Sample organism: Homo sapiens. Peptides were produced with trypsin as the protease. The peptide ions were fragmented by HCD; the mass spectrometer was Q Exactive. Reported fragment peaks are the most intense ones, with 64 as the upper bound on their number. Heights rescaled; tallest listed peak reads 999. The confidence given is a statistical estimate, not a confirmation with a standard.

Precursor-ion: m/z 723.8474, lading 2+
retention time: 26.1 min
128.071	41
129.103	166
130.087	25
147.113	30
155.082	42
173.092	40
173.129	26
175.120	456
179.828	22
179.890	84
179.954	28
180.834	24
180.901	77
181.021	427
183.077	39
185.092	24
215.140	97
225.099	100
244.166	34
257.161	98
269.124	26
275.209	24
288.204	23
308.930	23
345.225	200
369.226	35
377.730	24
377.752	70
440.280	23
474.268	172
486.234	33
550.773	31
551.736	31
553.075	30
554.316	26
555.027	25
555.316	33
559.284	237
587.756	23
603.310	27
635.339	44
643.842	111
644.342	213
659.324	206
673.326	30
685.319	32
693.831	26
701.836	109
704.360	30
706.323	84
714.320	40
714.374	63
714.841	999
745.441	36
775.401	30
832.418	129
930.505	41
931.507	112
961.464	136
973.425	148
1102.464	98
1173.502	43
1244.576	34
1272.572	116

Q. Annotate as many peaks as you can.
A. 173.09 a2 | 175.12 y1 | 183.08 b2-H2O | 257.16 y2-NH3 | 345.23 y3 | 474.27 y4 | 486.23 b4 | 550.77 y10-NH3++ | 551.74 b10++ | 559.28 y10++ | 603.31 y5 | 659.32 y12++ | 704.36 y6 | 714.84 precursor-H2O++ | 775.40 y7 | 832.42 y8 | 961.46 y9 | 973.43 b9 | 1102.46 b10 | 1173.50 b11 | 1244.58 a12 | 1272.57 b12

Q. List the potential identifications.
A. EAEREGATEEAVR [very strong]

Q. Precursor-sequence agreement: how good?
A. The calculated m/z comes out at 723.8446, for an error of +3.9 ppm.

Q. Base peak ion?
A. Ion: precursor-H2O++. m/z: 714.841. Corresponds to the whole peptide after loss of water.

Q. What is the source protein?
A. Methylthioribose-1-phosphate isomerase (MRI1, Q9BV20), residues 110 to 122.

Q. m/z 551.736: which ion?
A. The m/z 551.736 peak is b10++, meaning the first 10 residues (EAEREGATEE), charge 2+.